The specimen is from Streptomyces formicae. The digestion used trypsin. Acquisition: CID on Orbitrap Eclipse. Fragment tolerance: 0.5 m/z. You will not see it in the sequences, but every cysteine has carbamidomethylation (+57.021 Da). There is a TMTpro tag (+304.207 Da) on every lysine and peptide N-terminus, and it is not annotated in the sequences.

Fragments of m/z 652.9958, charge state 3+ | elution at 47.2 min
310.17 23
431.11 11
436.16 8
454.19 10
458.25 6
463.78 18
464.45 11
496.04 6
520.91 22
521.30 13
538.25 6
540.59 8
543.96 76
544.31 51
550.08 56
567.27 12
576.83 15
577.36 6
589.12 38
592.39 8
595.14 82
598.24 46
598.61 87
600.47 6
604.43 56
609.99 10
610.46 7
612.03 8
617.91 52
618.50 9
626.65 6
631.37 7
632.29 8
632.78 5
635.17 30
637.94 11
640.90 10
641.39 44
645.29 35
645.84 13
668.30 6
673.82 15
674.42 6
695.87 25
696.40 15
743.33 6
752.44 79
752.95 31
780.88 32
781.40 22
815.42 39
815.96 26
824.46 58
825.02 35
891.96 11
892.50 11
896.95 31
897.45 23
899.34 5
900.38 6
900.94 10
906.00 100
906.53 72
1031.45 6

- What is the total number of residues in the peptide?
  Length: 15 residues.

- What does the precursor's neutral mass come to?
  Neutral mass = 3 × (m/z − 1.00728) = 1955.966 Da.

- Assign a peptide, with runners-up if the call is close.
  {"GTSGYRPEHTLGSYQ": "99%"}

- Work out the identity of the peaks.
  y2 310.17
y4-H2O 436.16
y4 454.19
b6++ 463.78
b12+++ 521.30
b13+++ or b3 550.08
y5 567.27
b8++ 576.83
b14+++ 604.43
b9++ 645.29
y6 668.30
b11++ 752.44
b12++ 780.88
b13++ 824.46
b14++ 906.00
y9 1031.45